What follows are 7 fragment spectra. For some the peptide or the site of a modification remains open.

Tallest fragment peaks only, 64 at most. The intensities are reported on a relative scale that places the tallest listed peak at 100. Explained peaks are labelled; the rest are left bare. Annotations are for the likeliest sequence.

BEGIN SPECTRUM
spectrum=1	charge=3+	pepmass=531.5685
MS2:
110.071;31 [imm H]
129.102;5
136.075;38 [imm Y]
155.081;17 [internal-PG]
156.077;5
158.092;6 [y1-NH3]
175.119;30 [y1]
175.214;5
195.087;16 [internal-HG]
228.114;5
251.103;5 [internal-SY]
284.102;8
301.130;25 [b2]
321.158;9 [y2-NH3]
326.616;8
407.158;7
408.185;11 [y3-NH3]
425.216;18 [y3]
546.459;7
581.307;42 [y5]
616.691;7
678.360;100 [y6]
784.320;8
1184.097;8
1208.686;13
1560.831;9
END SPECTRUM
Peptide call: YHGHSMSDPGVSYR 0.90
Calculated monoisotopic mass: 1591.6838 Da
Backbone bonds with an ion: 5 of 13

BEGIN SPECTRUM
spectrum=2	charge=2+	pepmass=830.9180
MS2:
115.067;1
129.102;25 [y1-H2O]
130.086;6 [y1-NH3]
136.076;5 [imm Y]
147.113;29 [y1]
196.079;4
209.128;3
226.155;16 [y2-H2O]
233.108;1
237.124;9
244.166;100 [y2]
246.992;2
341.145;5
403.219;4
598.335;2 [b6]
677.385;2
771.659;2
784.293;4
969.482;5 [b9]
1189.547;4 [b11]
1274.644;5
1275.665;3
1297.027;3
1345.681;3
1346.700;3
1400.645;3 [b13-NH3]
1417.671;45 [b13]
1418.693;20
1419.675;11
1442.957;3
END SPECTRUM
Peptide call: RAAAEVNQEYGLDPK 0.90
Calculated monoisotopic mass: 1659.8216 Da
Backbone bonds with an ion: 5 of 14

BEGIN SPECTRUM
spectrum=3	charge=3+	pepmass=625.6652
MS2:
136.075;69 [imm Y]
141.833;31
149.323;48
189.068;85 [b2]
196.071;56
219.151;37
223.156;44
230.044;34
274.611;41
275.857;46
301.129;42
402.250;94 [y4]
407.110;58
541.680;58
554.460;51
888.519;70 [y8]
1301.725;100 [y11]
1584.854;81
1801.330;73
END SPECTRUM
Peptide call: MGAQSVYHLHIHVLGGR 0.90
Calculated monoisotopic mass: 1873.9734 Da
Backbone bonds with an ion: 4 of 16

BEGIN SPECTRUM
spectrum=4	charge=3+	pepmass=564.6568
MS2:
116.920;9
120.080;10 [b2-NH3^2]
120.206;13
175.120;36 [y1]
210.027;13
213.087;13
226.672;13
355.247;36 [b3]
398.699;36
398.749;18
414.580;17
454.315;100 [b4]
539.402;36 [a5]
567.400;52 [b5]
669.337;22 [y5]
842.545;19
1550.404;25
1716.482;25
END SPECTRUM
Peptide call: RVVVITQNIDELHR 0.90
Calculated monoisotopic mass: 1690.9479 Da
Backbone bonds with an ion: 5 of 13

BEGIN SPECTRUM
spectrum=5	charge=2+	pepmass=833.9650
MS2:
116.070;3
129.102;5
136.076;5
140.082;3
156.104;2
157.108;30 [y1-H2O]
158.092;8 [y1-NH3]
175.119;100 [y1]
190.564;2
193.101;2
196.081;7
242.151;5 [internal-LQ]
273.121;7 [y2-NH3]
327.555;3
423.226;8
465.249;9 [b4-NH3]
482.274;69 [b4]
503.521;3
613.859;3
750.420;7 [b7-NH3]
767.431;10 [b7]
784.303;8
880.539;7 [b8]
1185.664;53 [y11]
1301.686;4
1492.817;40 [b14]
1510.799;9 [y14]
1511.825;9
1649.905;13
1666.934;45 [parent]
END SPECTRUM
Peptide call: RPLDSVVLQQGLADR 0.90
Calculated monoisotopic mass: 1665.9162 Da
Backbone bonds with an ion: 5 of 14

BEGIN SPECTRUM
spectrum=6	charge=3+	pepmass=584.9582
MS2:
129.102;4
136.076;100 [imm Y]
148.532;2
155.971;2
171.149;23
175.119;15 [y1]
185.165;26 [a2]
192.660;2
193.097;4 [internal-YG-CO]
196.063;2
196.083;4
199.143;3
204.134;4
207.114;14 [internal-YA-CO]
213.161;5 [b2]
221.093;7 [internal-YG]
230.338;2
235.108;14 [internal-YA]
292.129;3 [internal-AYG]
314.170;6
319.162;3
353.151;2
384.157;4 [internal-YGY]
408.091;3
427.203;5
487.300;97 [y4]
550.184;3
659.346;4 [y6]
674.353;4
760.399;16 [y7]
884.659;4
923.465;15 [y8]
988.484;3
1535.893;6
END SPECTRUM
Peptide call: VLYAYGYYTGDPSKR 0.90
Calculated monoisotopic mass: 1751.8519 Da
Backbone bonds with an ion: 6 of 14

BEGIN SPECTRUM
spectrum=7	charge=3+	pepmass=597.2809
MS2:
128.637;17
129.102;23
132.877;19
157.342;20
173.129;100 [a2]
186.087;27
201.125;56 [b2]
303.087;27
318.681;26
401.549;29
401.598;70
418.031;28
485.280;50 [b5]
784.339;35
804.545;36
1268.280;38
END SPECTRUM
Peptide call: TVVGQITVDM[Oxidation]M[Oxidation]YGGMR 0.35; alternatively TVVGQITVDMM[Oxidation]YGGM[Oxidation]R 0.15; alternatively TVVGQITVDM[Oxidation]MYGGM[Oxidation]R 0.10

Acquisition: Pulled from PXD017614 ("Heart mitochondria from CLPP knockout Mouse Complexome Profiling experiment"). The sample was taken from Mus musculus. For digestion, trypsin was used. Analysis was carried out on Q Exactive. Fragment peaks have been charge-reduced to 1+ wherever their charge could be determined.